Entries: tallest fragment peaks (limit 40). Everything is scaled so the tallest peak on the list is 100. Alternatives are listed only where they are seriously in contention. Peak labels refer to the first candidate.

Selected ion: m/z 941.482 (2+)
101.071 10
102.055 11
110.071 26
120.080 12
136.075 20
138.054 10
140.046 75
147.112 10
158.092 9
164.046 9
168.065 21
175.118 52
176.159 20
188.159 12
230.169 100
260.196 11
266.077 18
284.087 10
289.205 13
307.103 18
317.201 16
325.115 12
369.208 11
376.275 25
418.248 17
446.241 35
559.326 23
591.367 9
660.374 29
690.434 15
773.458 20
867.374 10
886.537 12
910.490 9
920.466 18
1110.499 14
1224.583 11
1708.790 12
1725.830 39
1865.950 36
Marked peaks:
101.071	immonium Q
102.055	immonium E
158.092	y1-NH3
175.118	y1
230.169	cleaved tag
289.205	a1
317.201	b1
418.248	a2
446.241	b2
559.326	b3
660.374	b4
773.458	b5
867.374	y7
886.537	b6
Rank 1: (tmt)-SELTILEQAC(cam)TTMR
Probability correct: 0.99
Modifications: a TMT 6/10/11-plex tag on the N-terminus and carbamidomethylation on C10; Molecular formula: C75[13C]4H137N20[15N]O27S2; Matched intensity: 42%; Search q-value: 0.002

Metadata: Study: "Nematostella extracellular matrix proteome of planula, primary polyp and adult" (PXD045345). The sample was prepared from Nematostella vectensis. Conditions of this sample: material: decellularized mesoglea (extracellular matrix). Digest: trypsin. Run on Q Exactive.